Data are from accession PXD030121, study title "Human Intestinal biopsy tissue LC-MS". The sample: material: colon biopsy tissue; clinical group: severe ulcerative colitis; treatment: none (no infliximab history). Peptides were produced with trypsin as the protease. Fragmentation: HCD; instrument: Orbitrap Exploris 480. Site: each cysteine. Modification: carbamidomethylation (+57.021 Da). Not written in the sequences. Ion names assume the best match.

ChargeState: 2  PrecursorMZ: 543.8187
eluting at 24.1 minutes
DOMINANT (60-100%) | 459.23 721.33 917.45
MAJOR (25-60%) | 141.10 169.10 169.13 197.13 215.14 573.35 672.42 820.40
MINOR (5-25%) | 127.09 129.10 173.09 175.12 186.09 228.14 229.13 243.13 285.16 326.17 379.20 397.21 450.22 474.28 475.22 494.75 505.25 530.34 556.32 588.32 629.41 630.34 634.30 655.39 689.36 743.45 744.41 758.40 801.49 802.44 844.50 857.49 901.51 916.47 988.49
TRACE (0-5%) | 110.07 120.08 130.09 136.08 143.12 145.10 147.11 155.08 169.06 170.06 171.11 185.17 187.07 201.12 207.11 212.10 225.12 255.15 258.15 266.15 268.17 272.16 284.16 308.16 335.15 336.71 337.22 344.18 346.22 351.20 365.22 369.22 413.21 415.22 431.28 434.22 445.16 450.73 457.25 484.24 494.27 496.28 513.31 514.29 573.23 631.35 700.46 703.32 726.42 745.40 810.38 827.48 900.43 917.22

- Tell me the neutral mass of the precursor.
  1085.623 Da, calculated as (m/z − 1.00728) × 2.

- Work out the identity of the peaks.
  * 175.12 = y1 +R
* 346.22 = y2 +K[Carbamyl]
* 474.28 = y3 +Q
* 573.35 = y4 +V
* 672.42 = y5 +V
* 336.71 = y5++
* 743.45 = y6 +A
* 844.50 = y7 +T
* 243.13 = b2 +EL
* 344.18 = b3 +T
* 415.22 = b4 +A
* 514.29 = b5 +V
* 457.25 = y3-NH3
* 556.32 = y4-NH3
* 655.39 = y5-NH3
* 726.42 = y6-NH3
* 827.48 = y7-NH3
* 225.12 = b2-H2O
* 326.17 = b3-H2O
* 397.21 = b4-H2O
* 496.28 = b5-H2O
* 215.14 = a2
* 272.16 = internal TAV

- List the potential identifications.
  ELTAVVQK[Carbamyl]R
Assignment confidence: 90%

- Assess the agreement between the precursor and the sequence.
  The expected m/z is 543.8169, making the error +3.3 ppm.

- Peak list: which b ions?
  b2, b3, b4 and b5.

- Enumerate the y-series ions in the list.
  y1, y2, y3, y4, y5, y6 and y7.

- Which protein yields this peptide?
  Small ribosomal subunit protein uS3 (RPS3, P23396), residues 68 to 76.